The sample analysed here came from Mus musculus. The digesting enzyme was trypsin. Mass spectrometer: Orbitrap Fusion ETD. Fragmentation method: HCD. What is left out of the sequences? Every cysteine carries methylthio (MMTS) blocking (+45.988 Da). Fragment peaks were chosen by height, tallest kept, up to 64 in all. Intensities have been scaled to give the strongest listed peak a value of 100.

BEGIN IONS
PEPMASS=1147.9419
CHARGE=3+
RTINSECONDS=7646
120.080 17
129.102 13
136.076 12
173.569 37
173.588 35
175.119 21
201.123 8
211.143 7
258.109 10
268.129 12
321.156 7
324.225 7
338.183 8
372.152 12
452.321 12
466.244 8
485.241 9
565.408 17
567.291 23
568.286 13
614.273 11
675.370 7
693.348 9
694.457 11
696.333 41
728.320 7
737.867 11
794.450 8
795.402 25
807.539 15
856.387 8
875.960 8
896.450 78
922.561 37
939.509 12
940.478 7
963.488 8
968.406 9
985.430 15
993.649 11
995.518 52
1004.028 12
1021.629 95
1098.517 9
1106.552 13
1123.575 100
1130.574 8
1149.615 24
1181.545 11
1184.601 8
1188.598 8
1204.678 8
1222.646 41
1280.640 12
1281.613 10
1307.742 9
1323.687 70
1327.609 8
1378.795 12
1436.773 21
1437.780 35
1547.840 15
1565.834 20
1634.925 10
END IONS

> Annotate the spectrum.
ion	m/z
Imm-Y	136.076
y(1)	175.119
int. TV	201.123
int. PL	211.143
int. QE	258.109
y(2)-NH3	321.156
y(2)	338.183
int. QEN	372.152
b(4)	452.321
y(3)	466.244
b(5)	565.408
y(4)	567.291
b(6)	694.457
y(5)	696.333
y(6)	795.402
b(7)	807.539
y(7)	896.450
b(8)	922.561
y(8)	995.518
b(9)	1021.629
y(9)-NH3	1106.552
y(9)	1123.575
y(10)	1222.646
y(11)	1323.687
y(12)	1436.773
y(12) iso1	1437.780
y(13)	1565.834
b(15)	1634.925

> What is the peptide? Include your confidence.
KPLLIEIDVPSTAQENQEITVQVTVETQYR [secure]

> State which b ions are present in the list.
b4, b5, b6, b7, b8, b9 and b15.